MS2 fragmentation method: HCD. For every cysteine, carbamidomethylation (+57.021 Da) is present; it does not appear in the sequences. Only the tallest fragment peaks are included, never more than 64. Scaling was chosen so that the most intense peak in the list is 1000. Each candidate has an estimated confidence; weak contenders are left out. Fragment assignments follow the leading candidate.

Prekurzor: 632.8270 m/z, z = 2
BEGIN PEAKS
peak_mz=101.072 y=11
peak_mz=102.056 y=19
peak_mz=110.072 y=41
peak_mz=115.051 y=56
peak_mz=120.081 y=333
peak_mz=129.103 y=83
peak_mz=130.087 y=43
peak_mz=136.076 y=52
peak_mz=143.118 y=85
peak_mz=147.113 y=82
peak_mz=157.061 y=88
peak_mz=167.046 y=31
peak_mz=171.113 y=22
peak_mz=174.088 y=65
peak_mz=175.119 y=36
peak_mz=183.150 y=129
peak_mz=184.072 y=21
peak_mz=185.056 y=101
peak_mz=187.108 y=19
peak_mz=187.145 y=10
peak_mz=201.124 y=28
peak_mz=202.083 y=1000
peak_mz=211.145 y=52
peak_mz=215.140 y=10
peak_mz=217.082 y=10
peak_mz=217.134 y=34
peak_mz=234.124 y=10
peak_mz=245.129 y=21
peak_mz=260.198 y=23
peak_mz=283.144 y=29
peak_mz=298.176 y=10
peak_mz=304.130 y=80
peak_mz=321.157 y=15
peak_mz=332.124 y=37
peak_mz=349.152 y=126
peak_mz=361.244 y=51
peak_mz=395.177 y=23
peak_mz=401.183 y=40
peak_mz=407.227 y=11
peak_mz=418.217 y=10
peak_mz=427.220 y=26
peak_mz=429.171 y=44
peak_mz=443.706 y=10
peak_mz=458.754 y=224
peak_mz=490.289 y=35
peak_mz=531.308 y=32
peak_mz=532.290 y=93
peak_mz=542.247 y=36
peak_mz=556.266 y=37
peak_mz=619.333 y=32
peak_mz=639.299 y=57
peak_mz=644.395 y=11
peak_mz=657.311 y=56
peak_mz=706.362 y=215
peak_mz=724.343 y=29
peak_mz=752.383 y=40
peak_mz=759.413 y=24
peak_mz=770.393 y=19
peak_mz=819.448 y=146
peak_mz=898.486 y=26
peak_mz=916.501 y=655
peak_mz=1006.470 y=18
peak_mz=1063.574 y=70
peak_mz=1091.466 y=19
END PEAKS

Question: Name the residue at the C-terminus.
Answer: Lysine, symbol K.

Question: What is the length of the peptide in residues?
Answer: Peptide length = 11 residues.

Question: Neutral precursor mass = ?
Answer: The neutral mass is 1263.639 Da, from (m/z − 1.00728) × 2.

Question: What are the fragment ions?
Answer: 102.056 imm(E), 120.081 imm(F), 129.103 y1-18, 130.087 y1-17, 147.113 y1, 174.088 a2, 183.150 int PI-28, 184.072 b2-18, 185.056 b2-17, 187.145 int TI-28, 201.124 int IS, 202.083 b2, 211.145 int PI, 215.140 int TI, 217.082 int SE, 217.134 int FP-28, 245.129 int FP, 260.198 y2, 298.176 int PIS, 321.157 a3, 332.124 b3-17, 349.152 b3, 361.244 y3, 427.220 int PISE, 458.754 y8^2, 490.289 y4, 532.290 y9^2, 556.266 int PISEE, 619.333 y5, 657.311 int PISEET, 706.362 y6, 819.448 y7, 898.486 y8-18, 916.501 y8, 1063.574 y9

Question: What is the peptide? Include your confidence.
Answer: SNFPISEETIK [0.99]

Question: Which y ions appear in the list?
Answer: y1, y2, y3, y4, y5, y6, y7, y8 and y9.